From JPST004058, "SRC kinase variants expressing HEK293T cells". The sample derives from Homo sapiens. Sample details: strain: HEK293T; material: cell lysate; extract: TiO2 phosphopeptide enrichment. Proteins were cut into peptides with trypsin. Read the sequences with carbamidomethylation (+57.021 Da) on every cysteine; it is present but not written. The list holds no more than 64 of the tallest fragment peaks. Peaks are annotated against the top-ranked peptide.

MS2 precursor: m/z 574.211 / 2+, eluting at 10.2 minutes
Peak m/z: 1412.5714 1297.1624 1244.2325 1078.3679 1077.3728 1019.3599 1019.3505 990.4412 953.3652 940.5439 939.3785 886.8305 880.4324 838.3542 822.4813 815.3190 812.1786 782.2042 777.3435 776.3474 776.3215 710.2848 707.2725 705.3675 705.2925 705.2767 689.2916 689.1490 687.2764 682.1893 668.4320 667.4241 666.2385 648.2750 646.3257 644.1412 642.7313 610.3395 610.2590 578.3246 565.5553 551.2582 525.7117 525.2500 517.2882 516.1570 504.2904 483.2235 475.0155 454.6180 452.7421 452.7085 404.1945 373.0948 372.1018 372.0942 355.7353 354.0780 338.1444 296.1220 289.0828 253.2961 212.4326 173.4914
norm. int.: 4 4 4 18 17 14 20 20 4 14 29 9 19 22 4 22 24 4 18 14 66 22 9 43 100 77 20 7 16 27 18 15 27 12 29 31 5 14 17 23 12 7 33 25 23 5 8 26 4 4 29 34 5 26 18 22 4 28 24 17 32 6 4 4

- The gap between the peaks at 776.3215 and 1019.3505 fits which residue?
  The residue matching the gap of 243.0290 is tyrosine (Y) with phosphorylation, residue mass 243.0297.

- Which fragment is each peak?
  372.0942 b3, 404.1945 y3, 687.2764 y6-H2O, 776.3215 y7, 1019.3505 y8

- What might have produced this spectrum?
  AGY(ph)AGEDCPK (99%)